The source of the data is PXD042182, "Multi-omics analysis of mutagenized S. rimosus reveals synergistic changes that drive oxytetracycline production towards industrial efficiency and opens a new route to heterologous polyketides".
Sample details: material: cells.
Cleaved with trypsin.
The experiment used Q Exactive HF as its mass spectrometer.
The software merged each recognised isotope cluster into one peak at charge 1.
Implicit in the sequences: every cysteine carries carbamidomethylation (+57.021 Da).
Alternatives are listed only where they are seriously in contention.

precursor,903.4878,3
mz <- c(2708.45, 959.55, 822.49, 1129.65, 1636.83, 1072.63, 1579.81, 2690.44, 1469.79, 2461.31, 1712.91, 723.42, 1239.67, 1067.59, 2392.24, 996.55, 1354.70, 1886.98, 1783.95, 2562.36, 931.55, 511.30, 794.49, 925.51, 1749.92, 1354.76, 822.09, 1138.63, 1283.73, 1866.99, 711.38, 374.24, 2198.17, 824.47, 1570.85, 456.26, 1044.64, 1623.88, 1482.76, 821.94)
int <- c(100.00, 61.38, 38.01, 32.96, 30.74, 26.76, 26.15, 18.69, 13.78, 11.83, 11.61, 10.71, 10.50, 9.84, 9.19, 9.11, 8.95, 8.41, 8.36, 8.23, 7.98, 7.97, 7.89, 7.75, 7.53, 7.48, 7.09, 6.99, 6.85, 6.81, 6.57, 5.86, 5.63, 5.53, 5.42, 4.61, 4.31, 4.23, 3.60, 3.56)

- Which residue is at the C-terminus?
  Lysine (K)

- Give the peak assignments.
  374.24 is y4, 511.30 is y5 +H, 711.38 is y7 +AE, 824.47 is y8 +L, 925.51 is y9 +T, 996.55 is y10 +A, 1067.59 is y11 +A, 1138.63 is y12 +A, 1239.67 is y13 +T, 1354.70 is y14 +D, 1482.76 is y16 +GA, 1579.81 is y17 +P, 1636.83 is y18 +G, 1749.92 is y19 +L, 1886.98 is y20 +H, 456.26 is b4, 723.42 is b7 +PVA, 822.49 is b8 +V, 959.55 is b9 +H, 1072.63 is b10 +L, 1129.65 is b11 +G, 1283.73 is b13 +PG, 1354.76 is b14 +A, 1469.79 is b15 +D, 1570.85 is b16 +T, 1712.91 is b18 +AA, 1783.95 is b19 +A, 2198.17 is b23, 2392.24 is b25 +HG, 2562.36 is b27 +AV, 1623.88 is b17-H2O, 1866.99 is b20-H2O, 794.49 is a8, 931.55 is a9, 1044.64 is a10, 2708.45 is precursor

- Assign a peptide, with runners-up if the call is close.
  RIGEPVAVHLGPGADTAAATLAEHGAVK
Match confidence: 99%
Could also be: nothing close

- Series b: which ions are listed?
  b4, b7, b8, b9, b10, b11, b13, b14, b15, b16, b18, b19, b23, b25 and b27.

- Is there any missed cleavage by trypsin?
  1, on the C-terminal side of R1.